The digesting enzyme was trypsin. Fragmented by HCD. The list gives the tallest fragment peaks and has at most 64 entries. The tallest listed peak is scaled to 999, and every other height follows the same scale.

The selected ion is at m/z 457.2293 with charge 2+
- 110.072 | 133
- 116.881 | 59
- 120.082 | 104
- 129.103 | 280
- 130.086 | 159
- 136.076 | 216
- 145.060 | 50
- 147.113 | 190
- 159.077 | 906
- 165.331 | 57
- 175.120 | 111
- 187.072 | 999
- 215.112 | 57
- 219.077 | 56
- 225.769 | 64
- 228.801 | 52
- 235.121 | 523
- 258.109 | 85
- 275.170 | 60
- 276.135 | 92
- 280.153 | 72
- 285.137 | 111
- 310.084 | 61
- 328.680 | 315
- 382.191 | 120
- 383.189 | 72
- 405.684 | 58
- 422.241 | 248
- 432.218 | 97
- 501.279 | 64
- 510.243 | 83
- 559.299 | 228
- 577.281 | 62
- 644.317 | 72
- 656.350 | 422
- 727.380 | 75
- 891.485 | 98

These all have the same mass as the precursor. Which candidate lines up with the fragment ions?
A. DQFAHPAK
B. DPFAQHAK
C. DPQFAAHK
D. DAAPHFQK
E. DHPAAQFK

Candidate D, DAAPHFQK. The b and y ions that match come to 1 for A, 1 for B, 1 for C, 9 for D and 2 for E.

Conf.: 0.99
Fragment ions:
immonium H	110.072
immonium F	120.082
y1-H2O	129.103
y1-NH3	130.086
y1	147.113
a2	159.077
b2	187.072
int. PH	235.121
b3	258.109
y2	275.170
int. FQ	276.135
y4++	280.153
int. HF	285.137
y5++	328.680
int. PHF	382.191
y3	422.241
int. PHFQ	510.243
y4	559.299
y5	656.350